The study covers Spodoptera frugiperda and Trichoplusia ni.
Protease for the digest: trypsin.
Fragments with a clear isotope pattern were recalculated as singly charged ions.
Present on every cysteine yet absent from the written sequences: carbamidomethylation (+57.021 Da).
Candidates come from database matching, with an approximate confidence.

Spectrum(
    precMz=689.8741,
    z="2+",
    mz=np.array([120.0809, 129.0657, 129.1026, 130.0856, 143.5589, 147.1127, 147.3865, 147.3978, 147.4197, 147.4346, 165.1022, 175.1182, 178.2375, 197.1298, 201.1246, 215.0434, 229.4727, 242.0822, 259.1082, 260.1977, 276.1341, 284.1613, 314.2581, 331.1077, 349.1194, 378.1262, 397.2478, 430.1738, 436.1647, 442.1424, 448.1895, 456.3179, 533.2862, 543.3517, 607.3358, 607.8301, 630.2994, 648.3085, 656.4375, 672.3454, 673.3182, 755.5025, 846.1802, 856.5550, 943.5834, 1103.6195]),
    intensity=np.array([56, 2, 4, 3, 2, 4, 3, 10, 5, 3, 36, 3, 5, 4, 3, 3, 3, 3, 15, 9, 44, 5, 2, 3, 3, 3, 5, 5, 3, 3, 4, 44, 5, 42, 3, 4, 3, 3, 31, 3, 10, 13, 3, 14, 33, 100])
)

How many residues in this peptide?
Residues: 12.

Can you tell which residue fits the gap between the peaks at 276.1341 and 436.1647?
Taking the difference yields 160.0306, in agreement with cysteine (C) with carbamidomethylation, residue mass 160.0306.

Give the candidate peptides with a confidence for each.
FQCSTVISPVLK [firm]

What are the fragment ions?
120.0809 (Imm-F), 129.1026 (y1-18), 130.0856 (y1-17), 147.1127 (y1), 197.1298 (int. PV), 201.1246 (int. TV), 259.1082 (b2-17), 260.1977 (y2), 276.1341 (b2), 284.1613 (int. SPV), 331.1077 (int. CST-18), 349.1194 (int. CST), 397.2478 (int. VISP), 436.1647 (b3), 448.1895 (int. CSTV), 456.3179 (y4), 543.3517 (y5), 607.3358 (y11-18(2+)), 607.8301 (y11-17(2+)), 656.4375 (y6), 755.5025 (y7), 856.5550 (y8), 943.5834 (y9), 1103.6195 (y10)

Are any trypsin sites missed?
No.